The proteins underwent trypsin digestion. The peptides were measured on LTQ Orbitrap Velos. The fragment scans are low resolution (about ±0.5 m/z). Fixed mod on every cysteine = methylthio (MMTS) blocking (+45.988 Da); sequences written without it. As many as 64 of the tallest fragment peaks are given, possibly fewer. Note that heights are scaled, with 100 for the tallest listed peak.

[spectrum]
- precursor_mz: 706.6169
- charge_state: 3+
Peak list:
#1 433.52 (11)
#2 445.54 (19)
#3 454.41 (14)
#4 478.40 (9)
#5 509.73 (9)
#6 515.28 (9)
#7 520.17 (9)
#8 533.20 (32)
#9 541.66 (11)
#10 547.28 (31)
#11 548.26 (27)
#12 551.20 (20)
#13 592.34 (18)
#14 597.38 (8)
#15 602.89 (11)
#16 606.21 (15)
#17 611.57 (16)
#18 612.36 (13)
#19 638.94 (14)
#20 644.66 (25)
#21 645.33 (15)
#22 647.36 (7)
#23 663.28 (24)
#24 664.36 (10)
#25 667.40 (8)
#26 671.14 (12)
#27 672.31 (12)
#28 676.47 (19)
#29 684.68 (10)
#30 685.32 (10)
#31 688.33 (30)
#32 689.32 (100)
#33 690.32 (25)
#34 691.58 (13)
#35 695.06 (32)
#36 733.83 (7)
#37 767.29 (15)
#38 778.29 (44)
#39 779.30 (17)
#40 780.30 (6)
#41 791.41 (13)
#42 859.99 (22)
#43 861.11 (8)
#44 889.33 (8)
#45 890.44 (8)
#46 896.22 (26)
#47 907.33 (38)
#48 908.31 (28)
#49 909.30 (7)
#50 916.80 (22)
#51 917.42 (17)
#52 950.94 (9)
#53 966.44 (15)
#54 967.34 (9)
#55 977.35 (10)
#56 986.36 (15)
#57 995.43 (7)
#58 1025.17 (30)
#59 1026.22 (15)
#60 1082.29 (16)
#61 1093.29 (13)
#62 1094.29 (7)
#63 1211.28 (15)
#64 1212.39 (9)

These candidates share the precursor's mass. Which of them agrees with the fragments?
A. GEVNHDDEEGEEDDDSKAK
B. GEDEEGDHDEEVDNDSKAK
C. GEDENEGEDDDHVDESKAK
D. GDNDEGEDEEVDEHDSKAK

Candidate A, GEVNHDDEEGEEDDDSKAK. b and y ions matched in the spectrum: 25 for A, 8 for B, 7 for C and 6 for D.

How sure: 99%
What each peak is: 520.17 = b5-NH3, 533.20 = b10-NH3++ or b10-H2O++, 541.66 = b10++, 547.28 = y10++, 548.26 = y5, 597.38 = b11-H2O++, 606.21 = b11++, 611.57 = y11++ or y16+++, 663.28 = y6, 664.36 = y6 13C, 671.14 = b12++, 676.47 = y12++, 733.83 = y13++, 767.29 = b7, 778.29 = y7, 779.30 = y7 13C, 791.41 = y14++, 859.99 = y15++, 889.33 = y8-H2O, 896.22 = b8, 907.33 = y8, 908.31 = y8 13C, 916.80 = y16++, 950.94 = b17++, 966.44 = y17++, 986.36 = b18++, 1082.29 = b10, 1093.29 = y10, 1094.29 = y10 13C, 1211.28 = b11, 1212.39 = b11 13C